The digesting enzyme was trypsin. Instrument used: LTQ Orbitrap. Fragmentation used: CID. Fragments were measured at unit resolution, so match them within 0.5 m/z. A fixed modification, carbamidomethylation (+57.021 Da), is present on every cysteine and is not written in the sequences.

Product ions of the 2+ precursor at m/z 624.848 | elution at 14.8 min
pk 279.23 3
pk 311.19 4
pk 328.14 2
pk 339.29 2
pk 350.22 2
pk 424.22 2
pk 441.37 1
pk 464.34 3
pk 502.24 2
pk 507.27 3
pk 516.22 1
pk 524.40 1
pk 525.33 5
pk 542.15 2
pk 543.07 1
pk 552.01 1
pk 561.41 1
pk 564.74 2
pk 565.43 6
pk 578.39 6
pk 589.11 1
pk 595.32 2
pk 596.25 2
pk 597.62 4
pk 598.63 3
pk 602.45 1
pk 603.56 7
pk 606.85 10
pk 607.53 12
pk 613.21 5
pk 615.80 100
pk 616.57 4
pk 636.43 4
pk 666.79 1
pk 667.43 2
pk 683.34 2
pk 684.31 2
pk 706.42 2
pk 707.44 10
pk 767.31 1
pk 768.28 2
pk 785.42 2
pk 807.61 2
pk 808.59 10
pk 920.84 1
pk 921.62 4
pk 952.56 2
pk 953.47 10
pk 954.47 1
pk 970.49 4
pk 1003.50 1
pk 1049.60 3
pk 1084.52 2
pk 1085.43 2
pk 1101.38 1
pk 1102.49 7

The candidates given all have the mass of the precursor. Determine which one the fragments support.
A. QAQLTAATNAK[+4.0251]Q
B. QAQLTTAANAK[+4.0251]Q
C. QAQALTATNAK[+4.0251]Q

Choice A, QAQLTAATNAK[+4.0251]Q. Ion types: b and y; matched: 19 for A, 16 for B and 15 for C.

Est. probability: 99%
Ions assigned:
mz,ion
279.23,y2
311.19,b3-NH3
328.14,b3
464.34,y4
525.33,b5-NH3
565.43,y5
595.32,b6-H2O
615.80,p-H2O++
636.43,y6
667.43,b7-NH3
707.44,y7
808.59,y8
921.62,y9
952.56,b10-H2O
953.47,b10-NH3
954.47,b10-NH3 M+1
970.49,b10
1049.60,y10